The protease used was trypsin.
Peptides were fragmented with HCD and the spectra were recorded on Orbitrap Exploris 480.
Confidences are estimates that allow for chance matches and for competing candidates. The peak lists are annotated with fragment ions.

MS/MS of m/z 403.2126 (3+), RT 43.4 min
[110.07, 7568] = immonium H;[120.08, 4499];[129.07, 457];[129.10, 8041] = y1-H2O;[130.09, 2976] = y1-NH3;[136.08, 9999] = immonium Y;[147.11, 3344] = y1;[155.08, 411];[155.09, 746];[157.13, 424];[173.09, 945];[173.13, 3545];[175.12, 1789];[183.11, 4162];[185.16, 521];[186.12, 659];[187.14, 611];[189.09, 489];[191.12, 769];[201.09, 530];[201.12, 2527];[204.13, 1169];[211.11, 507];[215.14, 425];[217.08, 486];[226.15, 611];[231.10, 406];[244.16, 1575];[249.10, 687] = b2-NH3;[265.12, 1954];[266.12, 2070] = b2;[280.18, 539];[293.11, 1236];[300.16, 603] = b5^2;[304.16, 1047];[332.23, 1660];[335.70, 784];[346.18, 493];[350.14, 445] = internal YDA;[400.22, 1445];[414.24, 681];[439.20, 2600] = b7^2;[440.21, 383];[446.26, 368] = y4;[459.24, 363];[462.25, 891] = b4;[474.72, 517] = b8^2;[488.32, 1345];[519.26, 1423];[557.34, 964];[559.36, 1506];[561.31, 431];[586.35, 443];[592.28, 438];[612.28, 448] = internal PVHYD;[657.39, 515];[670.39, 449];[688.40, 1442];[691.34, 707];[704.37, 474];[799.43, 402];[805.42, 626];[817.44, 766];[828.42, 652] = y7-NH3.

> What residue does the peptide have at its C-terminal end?
It is lysine (K).

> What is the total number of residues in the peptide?
10 residues long.

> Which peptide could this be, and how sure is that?
HQPVHYDAIK, probability 99%

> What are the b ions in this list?
b2, b4, b5, b7 and b8.